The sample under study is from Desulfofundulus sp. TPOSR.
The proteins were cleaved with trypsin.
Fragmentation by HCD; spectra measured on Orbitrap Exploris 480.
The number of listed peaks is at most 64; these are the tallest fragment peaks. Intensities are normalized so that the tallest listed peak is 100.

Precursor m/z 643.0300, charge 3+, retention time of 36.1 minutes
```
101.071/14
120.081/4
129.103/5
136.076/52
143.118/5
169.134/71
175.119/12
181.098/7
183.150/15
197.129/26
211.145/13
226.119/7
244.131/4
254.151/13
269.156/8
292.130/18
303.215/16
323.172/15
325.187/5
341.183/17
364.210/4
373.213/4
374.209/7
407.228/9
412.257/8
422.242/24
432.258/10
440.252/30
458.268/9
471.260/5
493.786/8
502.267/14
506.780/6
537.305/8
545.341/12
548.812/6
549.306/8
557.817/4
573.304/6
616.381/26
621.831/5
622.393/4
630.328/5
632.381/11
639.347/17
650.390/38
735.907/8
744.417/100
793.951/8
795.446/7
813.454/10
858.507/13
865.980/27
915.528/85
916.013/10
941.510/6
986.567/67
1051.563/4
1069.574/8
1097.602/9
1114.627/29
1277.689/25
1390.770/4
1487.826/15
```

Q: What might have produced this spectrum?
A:
#1 PVGSVPIYQAGIEAIEKR | 0.99

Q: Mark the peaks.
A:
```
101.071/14 Q immonium
120.081/4 ?
129.103/5 ?
136.076/52 Y immonium
143.118/5 ?
169.134/71 a2+
175.119/12 y1+
181.098/7 ?
183.150/15 PI-CO internal
197.129/26 b2+
211.145/13 PI internal
226.119/7 VGS-H2O internal
244.131/4 VGS internal
254.151/13 b3+
269.156/8 ?
292.130/18 YQ internal
303.215/16 y2+
323.172/15 b4-H2O+
325.187/5 ?
341.183/17 b4+
364.210/4 y6-H2O++
373.213/4 y6++
374.209/7 PIY internal
407.228/9 ?
412.257/8 a5+
422.242/24 b5-H2O+
432.258/10 y3+
440.252/30 b5+
458.268/9 y8++
471.260/5 ?
493.786/8 y9++
502.267/14 PIYQ internal
506.780/6 ?
537.305/8 b6+
545.341/12 y4+
548.812/6 y10-H2O++
549.306/8 y10-NH3++
557.817/4 y10++
573.304/6 PIYQA internal
616.381/26 y5+
621.831/5 ?
622.393/4 a7+
630.328/5 PIYQAG internal
632.381/11 b7-H2O+
639.347/17 y11++
650.390/38 b7+
735.907/8 y13-NH3++
744.417/100 y13++
793.951/8 y14++
795.446/7 b8-H2O+
813.454/10 b8+
858.507/13 y7+
865.980/27 y16++
915.528/85 y8+
916.013/10 ?
941.510/6 b9+
986.567/67 y9+
1051.563/4 b11-H2O+
1069.574/8 b11+
1097.602/9 y10-NH3+
1114.627/29 y10+
1277.689/25 y11+
1390.770/4 y12+
1487.826/15 y13+
```

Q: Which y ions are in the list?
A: y1, y2, y3, y4, y5, y6, y7, y8, y9, y10, y11, y12, y13, y14 and y16.

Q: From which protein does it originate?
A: Phosphomethylpyrimidine synthase (bzaB, A0A6N7IVW3, Desulfofundulus thermobenzoicus), residues 117 to 134; it is shared, with other genes numbering 1.